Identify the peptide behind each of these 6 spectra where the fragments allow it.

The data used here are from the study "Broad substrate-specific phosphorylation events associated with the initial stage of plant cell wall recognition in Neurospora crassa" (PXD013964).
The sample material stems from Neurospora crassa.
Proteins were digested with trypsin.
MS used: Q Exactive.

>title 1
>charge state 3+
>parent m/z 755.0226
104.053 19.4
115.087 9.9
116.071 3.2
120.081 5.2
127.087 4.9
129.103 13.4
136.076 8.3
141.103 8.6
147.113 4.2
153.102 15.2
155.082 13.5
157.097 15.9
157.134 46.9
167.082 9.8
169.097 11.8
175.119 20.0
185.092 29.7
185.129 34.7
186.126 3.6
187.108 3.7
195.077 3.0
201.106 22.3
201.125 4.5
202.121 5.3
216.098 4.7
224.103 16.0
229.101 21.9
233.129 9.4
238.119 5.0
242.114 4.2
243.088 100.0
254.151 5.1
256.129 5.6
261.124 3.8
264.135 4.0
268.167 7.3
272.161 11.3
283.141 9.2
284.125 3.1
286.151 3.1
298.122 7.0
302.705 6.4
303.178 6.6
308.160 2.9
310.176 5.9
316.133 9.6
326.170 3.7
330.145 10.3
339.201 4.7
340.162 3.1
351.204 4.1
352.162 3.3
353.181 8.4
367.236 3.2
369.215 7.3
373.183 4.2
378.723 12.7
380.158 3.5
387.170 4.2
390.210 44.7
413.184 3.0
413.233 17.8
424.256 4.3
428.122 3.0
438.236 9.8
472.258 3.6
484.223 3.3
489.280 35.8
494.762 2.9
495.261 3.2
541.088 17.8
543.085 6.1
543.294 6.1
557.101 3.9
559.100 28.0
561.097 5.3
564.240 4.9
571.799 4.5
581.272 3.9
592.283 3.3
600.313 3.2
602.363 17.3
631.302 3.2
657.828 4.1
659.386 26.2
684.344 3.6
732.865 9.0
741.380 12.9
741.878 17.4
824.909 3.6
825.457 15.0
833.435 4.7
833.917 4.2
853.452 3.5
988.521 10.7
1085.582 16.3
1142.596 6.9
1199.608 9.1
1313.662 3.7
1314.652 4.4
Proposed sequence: AISPMPSPANGGPYS[Phospho]PGLVSQR
ID confidence: 99%
Could also be: none in contention
Explained intensity: 64%; Source protein: Glucan synthesis regulatory protein (cot-2, P38678); Position in protein: 76-97; Species: Neurospora crassa
Annotation:
ion	m/z
a2	157.13
y3	390.21
y4	489.28
b2	185.13
internal SP	185.09
y6	659.39
internal PM-CO	201.11
internal PM	229.10
y1	175.12
Imm-M	104.05
y8-H3PO4^2+	413.23
y15-H3PO4^2+ isotope	741.88
y5	602.36
y10-H3PO4	1085.58
internal SP-CO	157.10
y8-H3PO4	825.46
internal GP	155.08
y15-H3PO4^2+	741.38
y7^2+	378.72
internal PA	169.10
b3	272.16
y9-H3PO4	988.52
internal SP-H2O	167.08
internal SPM	316.13
internal PY-CO	233.13
internal PAN	283.14
internal PA-CO	141.10
internal PSPA	353.18
Imm-Y	136.08
internal PGL	268.17
b4	369.22
internal SPM-H2O	298.12
y11-H3PO4	1142.60
y2	303.18
y10-H3PO4^2+	543.29
internal SPA	256.13
b3-H2O	254.15
internal SPA-H2O	238.12
internal GP-CO	127.09
internal SQ	216.10
internal IS	201.13
y11-H3PO4^2+	571.80
y3-NH3	373.18
b4-H2O	351.20
internal PY	261.12
internal VS	187.11
y13-H3PO4	1313.66
y4-NH3	472.26
b7	684.34
y10^2+	592.28
y12-H3PO4^2+	600.31
internal PGLV	367.24
y9-H3PO4^2+ isotope	495.26
internal PANG	340.16
y2-NH3	286.15
internal PYS[Phospho]	428.12
internal SPMP	413.18
y9-H3PO4^2+	494.76

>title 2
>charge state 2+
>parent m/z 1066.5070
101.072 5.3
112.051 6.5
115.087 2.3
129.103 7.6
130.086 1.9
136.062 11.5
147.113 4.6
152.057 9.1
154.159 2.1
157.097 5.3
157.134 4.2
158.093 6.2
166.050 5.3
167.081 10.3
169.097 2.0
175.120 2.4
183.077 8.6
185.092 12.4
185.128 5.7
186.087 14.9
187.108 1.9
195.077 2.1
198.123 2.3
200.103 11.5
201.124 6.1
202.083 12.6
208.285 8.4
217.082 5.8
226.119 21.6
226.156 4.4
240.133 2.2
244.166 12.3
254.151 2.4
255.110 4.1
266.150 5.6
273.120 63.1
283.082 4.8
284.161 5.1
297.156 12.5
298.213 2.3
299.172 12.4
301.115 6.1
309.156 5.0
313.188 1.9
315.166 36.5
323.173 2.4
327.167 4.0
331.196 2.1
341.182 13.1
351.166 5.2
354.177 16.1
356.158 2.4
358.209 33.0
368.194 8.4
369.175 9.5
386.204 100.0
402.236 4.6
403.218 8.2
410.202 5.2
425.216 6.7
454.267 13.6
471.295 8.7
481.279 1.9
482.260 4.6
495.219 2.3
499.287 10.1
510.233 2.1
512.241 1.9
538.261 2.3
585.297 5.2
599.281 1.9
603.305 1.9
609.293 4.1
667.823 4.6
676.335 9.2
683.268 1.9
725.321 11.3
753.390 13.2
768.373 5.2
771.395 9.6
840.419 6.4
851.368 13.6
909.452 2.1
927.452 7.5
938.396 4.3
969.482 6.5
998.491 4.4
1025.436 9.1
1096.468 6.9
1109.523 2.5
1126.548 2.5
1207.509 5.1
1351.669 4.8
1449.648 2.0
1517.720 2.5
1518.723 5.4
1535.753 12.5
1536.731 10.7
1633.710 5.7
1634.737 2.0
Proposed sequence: ISNAIPSPQQASSPAGSQS[Phospho]PK
ID confidence: 55%
Could also be: ISNAIPSPQQASSPAGS[Phospho]QSPK (confidence 45%)
Source protein: phosphoserine phosphatase (NCU02004, Q7SFM8); Position in protein: 121-141; Species: Neurospora crassa
Annotation, taking the likeliest candidate:
ion	m/z
b4	386.20
internal SNA	273.12
b3	315.17
a4	358.21
internal PQ	226.12
internal PQQ	354.18
internal NA	186.09
y8	851.37
y8-H3PO4	753.39
internal SN	202.08
b3-H2O	297.16
y16-H3PO4	1535.75
internal PS	185.09
internal NAI	299.17
y2	244.17
internal QA	200.10
y14^2+	725.32
internal PS-H2O	167.08
b5	499.29
b4-NH3	369.18
y14-H3PO4^2+	676.34
y10	1025.44
a5	471.30
b4-H2O	368.19
y1-H2O	129.10
y10-H3PO4	927.45
y11	1096.47
internal PQQA	425.22
y9-H3PO4	840.42
internal NA-CO	158.09
b2	201.12
y16	1633.71
internal AI	185.13
Imm-Q	101.07
internal PS-CO	157.10
internal PSPQ	410.20
y6-H3PO4	585.30
y16-H3PO4^2+	768.37
y12-NH3	1207.51
y14-H3PO4	1351.67
y1	147.11
b5-NH3	482.26
y2-H2O	226.16
y11-H3PO4	998.49
y9	938.40
internal AI-CO	157.13
internal SNA-H2O	255.11
y12-H3PO4	1126.55
internal PSPQQ	538.26
internal PQ-CO	198.12
y14	1449.65
internal PA	169.10
internal PQQASS	599.28
b5-H2O	481.28
y6	683.27
y3-H3PO4	313.19
y1-NH3	130.09

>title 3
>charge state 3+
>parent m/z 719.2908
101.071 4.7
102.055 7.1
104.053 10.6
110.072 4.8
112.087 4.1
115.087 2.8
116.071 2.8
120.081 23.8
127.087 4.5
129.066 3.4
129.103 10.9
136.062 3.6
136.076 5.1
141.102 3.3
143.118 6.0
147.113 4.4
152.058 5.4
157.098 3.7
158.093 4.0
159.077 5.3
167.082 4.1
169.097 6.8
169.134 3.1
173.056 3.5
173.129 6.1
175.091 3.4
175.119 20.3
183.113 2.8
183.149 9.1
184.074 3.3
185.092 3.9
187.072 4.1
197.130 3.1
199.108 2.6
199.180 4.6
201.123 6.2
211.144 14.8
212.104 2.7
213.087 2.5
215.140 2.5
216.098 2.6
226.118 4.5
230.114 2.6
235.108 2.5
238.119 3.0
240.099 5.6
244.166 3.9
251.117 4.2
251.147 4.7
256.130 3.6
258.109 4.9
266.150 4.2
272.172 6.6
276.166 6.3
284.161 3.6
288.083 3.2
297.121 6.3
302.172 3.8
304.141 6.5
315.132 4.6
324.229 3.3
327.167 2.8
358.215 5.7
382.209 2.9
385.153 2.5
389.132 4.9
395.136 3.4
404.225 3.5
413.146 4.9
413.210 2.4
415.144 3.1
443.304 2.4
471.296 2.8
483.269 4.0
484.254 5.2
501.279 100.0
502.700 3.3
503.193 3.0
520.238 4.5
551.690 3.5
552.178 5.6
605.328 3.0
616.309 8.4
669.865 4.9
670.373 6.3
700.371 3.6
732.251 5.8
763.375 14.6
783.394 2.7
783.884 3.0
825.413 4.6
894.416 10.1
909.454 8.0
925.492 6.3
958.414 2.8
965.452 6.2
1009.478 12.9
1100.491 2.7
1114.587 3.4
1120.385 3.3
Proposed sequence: RM[Oxidation]S[Phospho]FNTGDDAAMFDPSAAR
ID confidence: 95%
Could also be: none in contention
Explained intensity: 51%; Source protein: Rho guanyl nucleotide exchange factor (rgf3, V5IQ08); Position in protein: 38-56; Species: Neurospora crassa
Annotation:
ion	m/z
y5	501.28
Imm-F	120.08
y1	175.12
y7	763.38
Imm-M	104.05
y8	894.42
y6	616.31
b2	304.14
y9	965.45
b5	732.25
b9-NH3^2+	552.18
internal TG	159.08
y5-NH3	484.25
internal DAA	258.11
internal TGDD	389.13
y5^2+	251.15
b4-H3PO4	520.24
internal DA	187.07
Imm-R-NH3	112.09
internal PS-H2O	167.08
y1-NH3	158.09
y5-H2O	483.27
internal PS	185.09
internal PS-CO	157.10
internal PSA	256.13
internal GD	173.06
b9-H2O^2+	551.69
y4	404.23
b9	1120.39
internal GDD	288.08
internal PSA-H2O	238.12
internal PSAA	327.17
internal SAA-H2O	212.10
internal SAA	230.11
internal NT	216.10
internal DP	213.09

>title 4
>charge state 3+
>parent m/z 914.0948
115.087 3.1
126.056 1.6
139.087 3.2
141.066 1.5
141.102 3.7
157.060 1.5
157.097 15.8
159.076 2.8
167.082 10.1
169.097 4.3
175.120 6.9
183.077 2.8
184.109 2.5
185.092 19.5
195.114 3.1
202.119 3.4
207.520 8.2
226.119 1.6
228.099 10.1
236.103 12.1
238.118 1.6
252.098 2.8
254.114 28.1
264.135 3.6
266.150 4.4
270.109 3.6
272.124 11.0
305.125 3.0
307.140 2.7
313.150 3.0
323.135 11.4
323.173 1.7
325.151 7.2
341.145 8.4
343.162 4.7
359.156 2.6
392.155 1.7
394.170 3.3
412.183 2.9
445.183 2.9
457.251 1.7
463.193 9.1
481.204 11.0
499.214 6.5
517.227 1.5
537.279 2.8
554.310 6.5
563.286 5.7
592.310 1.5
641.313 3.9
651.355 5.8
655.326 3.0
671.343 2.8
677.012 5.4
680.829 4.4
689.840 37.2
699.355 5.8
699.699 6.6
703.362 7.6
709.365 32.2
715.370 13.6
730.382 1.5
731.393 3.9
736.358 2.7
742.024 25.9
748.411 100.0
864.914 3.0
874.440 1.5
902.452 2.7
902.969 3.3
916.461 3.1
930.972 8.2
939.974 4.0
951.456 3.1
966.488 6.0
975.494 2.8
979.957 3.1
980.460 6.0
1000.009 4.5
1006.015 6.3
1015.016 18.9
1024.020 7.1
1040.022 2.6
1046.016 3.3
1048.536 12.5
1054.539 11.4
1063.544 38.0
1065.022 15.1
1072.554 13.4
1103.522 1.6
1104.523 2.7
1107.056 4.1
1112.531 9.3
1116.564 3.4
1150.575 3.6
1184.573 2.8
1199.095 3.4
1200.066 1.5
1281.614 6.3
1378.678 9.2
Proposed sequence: ASSPSSPPAGGSTGVSSARPSS[Phospho]PPPPGGAR
ID confidence: 55%
Could also be: ASSPSSPPAGGSTGVSSARPS[Phospho]SPPPPGGAR (confidence 15%); ASSPSSPPAGGSTGVSS[Phospho]ARPSSPPPPGGAR (confidence 5%); ASSPSSPPAGGSTGVS[Phospho]SARPSSPPPPGGAR (confidence 5%); anything else (confidence 20%)
Source protein: Uncharacterized protein (NCU08379, Q7SGN7); Position in protein: 6-35; Species: Neurospora crassa
Annotation, taking the likeliest candidate:
ion	m/z
y8	748.41
y24-H3PO4^2+	1063.54
internal SSP-H2O	254.11
y23-H3PO4^2+	1015.02
internal SSP	272.12
b3-H2O	228.10
y24^2+	1112.53
y21-H3PO4^2+	930.97
b4-H2O	325.15
y1	175.12
b6-H2O	499.21
y6	554.31
y21^2+ isotope	980.46
y22-H3PO4^2+	966.49
y7	651.36
b4	343.16
internal PPA	266.15
y25-H3PO4^2+	1107.06
y8-NH3	731.39
y26-H3PO4^2+	1150.58
b28-H3PO4^2+	1199.10
y20^2+	951.46
y21^2+	979.96
b5-H2O	412.18
y6-NH3	537.28
b2	159.08
y20-H3PO4^2+	902.45
internal SSPS	359.16
internal PPAG	323.17
y5	457.25
y24-H2O^2+	1103.52
internal PAG	226.12
b6	517.23
b2-H2O	141.07

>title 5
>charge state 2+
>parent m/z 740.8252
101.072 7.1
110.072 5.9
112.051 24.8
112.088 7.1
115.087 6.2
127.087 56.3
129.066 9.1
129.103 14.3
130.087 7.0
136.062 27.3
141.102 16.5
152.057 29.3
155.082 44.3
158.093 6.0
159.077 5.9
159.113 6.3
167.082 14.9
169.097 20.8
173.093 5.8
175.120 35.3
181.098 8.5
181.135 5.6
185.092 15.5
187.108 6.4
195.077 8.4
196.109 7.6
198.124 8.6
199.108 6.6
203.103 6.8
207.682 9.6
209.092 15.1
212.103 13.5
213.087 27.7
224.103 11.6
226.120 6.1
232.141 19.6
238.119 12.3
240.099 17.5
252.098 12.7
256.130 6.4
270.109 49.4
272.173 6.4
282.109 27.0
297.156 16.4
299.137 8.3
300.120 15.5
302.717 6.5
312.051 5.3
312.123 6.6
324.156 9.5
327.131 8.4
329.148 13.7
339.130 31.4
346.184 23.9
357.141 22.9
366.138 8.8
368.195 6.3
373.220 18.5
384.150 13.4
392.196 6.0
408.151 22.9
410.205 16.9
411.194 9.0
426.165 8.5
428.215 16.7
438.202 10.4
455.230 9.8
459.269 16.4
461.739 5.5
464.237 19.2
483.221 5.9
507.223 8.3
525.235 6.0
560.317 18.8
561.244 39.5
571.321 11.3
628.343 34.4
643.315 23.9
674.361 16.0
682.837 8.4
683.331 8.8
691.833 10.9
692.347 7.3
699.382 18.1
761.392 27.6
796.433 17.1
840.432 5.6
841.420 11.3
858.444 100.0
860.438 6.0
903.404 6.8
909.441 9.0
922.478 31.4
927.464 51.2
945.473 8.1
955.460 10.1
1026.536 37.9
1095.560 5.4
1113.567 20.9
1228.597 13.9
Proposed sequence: GPDSVS[Phospho]PSNTLNGR
ID confidence: 99%
Could also be: none in contention
Explained intensity: 52%; Source protein: PHD transcription factor (NCU01238, Q1K818); Position in protein: 1584-1597; Species: Neurospora crassa
Annotation:
ion	m/z
y8	858.44
a2	127.09
y9-H3PO4	927.46
b3	270.11
b2	155.08
y10-H3PO4	1026.54
y1	175.12
b4-H2O	339.13
internal PD	213.09
y7	761.39
internal PDS-H2O	282.11
y3	346.18
b4	357.14
y11-H3PO4	1113.57
internal SV-H2O	169.10
y2	232.14
y9-H3PO4^2+	464.24
y5	560.32
y4	459.27
y6	674.36
internal PDS	300.12
internal PS	185.09
internal PS-H2O	167.08
y12-H3PO4	1228.60
a4	329.15
b3-H2O	252.10
y8-NH3	841.42
prec-H3PO4^2+	691.83
b5-H2O	438.20
internal PSN	299.14
Imm-R-NH3	112.09
internal SV	187.11
internal SV-CO	159.11
y1-NH3	158.09
b6-H3PO4	525.24
y8-H2O	840.43

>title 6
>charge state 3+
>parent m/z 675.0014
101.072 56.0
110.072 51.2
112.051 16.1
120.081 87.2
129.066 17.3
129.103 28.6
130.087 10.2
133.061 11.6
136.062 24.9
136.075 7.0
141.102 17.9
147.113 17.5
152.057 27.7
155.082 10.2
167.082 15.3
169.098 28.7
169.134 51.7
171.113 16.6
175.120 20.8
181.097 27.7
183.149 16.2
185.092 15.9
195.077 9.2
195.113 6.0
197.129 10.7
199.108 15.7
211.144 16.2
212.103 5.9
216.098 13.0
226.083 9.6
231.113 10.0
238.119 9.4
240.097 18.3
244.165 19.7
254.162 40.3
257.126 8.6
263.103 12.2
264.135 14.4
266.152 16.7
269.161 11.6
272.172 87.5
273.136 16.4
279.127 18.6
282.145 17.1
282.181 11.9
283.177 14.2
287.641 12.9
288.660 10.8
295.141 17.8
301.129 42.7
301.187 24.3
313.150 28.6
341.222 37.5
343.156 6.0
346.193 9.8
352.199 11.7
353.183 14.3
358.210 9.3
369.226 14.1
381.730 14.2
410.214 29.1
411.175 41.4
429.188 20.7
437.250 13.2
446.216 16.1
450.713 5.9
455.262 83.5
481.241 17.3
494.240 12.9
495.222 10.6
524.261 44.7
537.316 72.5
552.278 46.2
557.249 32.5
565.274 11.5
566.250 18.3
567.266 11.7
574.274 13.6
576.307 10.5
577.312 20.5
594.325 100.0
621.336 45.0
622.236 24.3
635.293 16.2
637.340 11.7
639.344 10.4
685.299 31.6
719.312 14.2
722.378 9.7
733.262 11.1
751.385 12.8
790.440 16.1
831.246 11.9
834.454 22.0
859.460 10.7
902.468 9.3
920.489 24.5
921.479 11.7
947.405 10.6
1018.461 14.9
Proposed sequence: LPAPSQPVSQPTTPS[Phospho]PGPGK
ID confidence: 95%
Could also be: none in contention
Explained intensity: 24%; Source protein: non-specific serine/threonine protein kinase (stk-38, Q7SBC1); Position in protein: 387-406; Species: Neurospora crassa
Annotation:
ion	m/z
b6	594.33
y5	455.26
Imm-Q	101.07
y7-H3PO4	621.34
y1-H2O	129.10
y10-H3PO4	920.49
y3	301.19
y1	147.11
a2	183.15
b2	211.14
b8	790.44
y10	1018.46
y7	719.31
y3-H2O	283.18
b3	282.18
b9-H2O	859.46
y1-NH3	130.09
y8-H3PO4	722.38
y4	358.21